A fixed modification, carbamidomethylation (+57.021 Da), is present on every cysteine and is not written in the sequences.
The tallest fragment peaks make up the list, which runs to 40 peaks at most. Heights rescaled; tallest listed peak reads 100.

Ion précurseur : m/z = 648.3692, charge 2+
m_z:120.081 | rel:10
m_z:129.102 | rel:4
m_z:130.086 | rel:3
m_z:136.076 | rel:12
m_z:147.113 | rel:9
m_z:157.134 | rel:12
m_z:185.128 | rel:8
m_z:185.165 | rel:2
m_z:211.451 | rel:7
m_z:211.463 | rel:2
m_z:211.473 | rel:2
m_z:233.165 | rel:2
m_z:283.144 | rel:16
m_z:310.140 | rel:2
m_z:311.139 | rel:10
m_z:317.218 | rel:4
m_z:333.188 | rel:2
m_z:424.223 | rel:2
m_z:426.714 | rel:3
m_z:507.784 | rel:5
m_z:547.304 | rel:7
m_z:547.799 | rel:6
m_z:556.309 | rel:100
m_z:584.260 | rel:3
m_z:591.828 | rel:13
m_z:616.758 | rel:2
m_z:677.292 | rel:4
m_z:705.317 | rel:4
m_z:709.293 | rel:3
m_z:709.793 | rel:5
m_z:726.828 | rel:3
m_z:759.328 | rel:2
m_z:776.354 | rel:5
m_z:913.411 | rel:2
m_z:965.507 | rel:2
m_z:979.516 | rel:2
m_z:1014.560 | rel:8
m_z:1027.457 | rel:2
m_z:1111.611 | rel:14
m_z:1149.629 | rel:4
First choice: IAPPDRLSEGLK, 90%
PTMs: none
Molecular formula: C57H98N16O18
Error: -0.5 ppm
Share of listed intensity explained: 66%
Measured neutral mass: 1294.724 Da
Order not shown by the fragments: P4-E9, G10-L11
Identified fragments:
y1-H2O	129.102
y1-NH3	130.086
y1	147.113
a2	157.134
b2	185.128
internal-PPD	310.140
y3	317.218
y9^2+	507.784
y10-H2O^2+	547.304
y10-NH3^2+	547.799
y10^2+	556.309
y11^2+	591.828
b9	979.516
y9	1014.560
y10	1111.611
b11	1149.629

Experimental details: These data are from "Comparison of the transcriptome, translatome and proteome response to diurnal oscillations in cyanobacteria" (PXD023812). Taxonomy: Synechocystis sp. PCC 6803 substr. GT-I. Recorded for this sample: strain: PCC 6803 substrain GT-I; material: cells; medium: BG-11; setting: turbidostat photobioreactor, artificial day-night light regime, 7% CO2. The digest was prepared with trypsin. The instrument was Q Exactive HF, and the fragmentation method was HCD.